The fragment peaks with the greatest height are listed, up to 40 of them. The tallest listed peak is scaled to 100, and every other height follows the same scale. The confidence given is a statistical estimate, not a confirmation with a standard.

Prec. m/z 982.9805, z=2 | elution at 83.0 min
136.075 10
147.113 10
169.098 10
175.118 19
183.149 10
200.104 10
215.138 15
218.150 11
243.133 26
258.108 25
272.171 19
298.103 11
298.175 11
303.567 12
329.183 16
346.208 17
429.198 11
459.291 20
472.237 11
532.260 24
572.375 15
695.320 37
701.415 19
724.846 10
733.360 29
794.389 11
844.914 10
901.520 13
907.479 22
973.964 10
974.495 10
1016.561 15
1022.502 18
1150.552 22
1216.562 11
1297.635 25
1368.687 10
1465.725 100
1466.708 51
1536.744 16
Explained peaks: 175.12 y1 +R | 532.26 y4 +GWN | 695.32 y5 +Y | 794.39 y6 +V | 907.48 y7 +L | 1022.50 y8 +D | 1150.55 y9 +Q | 1297.64 y10 +F | 1368.69 y11 +A | 1465.73 y12 +P | 733.36 y12^2+ | 1536.74 y13 +A | 243.13 b2 +LE | 429.20 b4 +GE | 724.85 y12-NH3^2+ | 215.14 a2 | 973.96 prec-H2O^2+ | 169.10 int(AP) | 258.11 int(GEA) | 136.08 imm(Y)
Sequence: LEGEAPAFQDLVYGWNR
Est. probability: 99%
Mods: none
Calculated monoisotopic mass: 1963.9428 Da
Mass error: +1.8 ppm
Intensity explained: 60%
Bond coverage: 12 of 16
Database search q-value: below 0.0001
Protein match: Nondiscriminating glutamyl-tRNA synthetase EARS2, mitochondrial (EARS2, G3N260)
Location: 195-211
Organism: Bos taurus
Observed mass: 1963.946 Da

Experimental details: The sample originates from Bos taurus. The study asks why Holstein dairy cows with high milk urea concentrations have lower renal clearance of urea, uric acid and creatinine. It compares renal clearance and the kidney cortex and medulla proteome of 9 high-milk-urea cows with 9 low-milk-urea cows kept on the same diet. Conditions of this sample: strain: German Holstein; material: kidney cortex and medulla; medium: total mixed ration, 15% crude protein. enzyme=trypsin. Instrument | Q Exactive HF.